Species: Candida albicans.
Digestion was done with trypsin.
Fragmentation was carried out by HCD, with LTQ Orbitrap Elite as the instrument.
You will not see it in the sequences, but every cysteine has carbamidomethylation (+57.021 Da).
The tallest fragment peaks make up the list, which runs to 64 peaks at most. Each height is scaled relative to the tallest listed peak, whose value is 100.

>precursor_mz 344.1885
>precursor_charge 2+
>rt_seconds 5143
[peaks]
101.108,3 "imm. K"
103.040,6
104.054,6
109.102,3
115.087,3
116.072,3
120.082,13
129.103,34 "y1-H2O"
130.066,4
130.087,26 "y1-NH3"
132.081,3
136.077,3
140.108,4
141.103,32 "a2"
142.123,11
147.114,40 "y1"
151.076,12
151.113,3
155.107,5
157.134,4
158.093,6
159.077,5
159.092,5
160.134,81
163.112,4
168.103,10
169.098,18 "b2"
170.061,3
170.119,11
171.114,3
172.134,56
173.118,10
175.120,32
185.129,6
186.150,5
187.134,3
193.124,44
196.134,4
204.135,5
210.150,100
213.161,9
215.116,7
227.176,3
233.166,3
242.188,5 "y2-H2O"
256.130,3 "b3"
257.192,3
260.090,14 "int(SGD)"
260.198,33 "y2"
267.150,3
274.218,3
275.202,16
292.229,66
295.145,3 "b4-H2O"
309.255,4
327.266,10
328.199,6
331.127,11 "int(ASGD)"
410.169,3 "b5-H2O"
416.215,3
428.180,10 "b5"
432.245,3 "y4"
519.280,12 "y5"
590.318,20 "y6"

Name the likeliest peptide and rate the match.
  PASGDLK | 95%

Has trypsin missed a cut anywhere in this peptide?
None present.

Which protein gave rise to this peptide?
Pho88p (PHO88, A0A1D8PTX9), residues 145 to 151.

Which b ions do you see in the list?
b2, b3 and b5.

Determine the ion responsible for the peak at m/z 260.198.
You are looking at y2 at m/z 260.198, which corresponds to the last 2 residues (LK), charge 1+.